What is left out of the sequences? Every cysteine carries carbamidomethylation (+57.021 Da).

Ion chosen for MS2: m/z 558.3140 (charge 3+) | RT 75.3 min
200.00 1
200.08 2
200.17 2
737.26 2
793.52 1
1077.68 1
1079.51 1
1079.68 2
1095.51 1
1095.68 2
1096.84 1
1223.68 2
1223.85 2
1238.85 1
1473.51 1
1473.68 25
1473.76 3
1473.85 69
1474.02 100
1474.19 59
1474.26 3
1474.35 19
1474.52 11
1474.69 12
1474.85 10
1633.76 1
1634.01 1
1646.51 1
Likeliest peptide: AKPLEIVEDKDFLR
Chance of being right: 25%
Precursor neutral mass: 1671.920 Da
What each peak is:
1474.02 y12
1095.68 a10
200.08 b2
793.52 y6
1238.85 b11

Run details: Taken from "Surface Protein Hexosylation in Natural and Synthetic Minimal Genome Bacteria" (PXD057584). The study covers Mycoplasmoides genitalium G37 and Mycoplasma mycoides subsp. capri str. GM12. Stationary-phase cells grown in SP4 with maltose, PBS-washed, osmotically lysed, membranes pelleted at 36,000 x g; Rapigest, reduction/alkylation, trypsin/Lys-C digest, C18 cleanup; nanoLC C18 on Orbitrap Velos Pro, top-18 CID DDA. Experimental condition: strain: JCVI-Syn3A; material: membrane-enriched cell fraction; genotype: synthetic minimal genome; medium: SP4 medium with 3 mg/mL maltose; time: stationary phase; extract: trypsin/Lys-C digest, C18 cleanup. Cleavage enzyme: trypsin. MS instrument: LTQ Orbitrap Velos Pro. The fragment scans are low resolution (about ±0.5 m/z).